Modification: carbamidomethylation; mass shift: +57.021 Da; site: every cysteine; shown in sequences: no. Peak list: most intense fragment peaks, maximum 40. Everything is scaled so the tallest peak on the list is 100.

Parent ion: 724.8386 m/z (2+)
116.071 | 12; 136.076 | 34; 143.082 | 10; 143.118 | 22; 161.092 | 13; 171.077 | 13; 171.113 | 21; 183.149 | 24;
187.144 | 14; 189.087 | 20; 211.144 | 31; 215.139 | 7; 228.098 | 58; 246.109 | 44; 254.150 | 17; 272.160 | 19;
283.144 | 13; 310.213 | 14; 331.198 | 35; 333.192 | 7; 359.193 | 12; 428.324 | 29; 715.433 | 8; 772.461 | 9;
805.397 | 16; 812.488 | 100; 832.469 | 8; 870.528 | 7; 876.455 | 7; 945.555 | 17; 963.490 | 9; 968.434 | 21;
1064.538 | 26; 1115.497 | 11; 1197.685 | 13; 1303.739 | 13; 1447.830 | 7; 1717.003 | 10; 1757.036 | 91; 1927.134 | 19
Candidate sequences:
#1 VAYFYEDDLGTR, 75%
Observed mass: 1447.663 Da
Peak annotations: y3 (333.19), y8 (968.43), y9 (1115.50), b2 (171.11), a2 (143.12), Imm-Y (136.08)

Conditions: Sample organism: Bacillus subtilis subsp. subtilis str. 168. The sample was digested using trypsin. Which instrument? Q Exactive.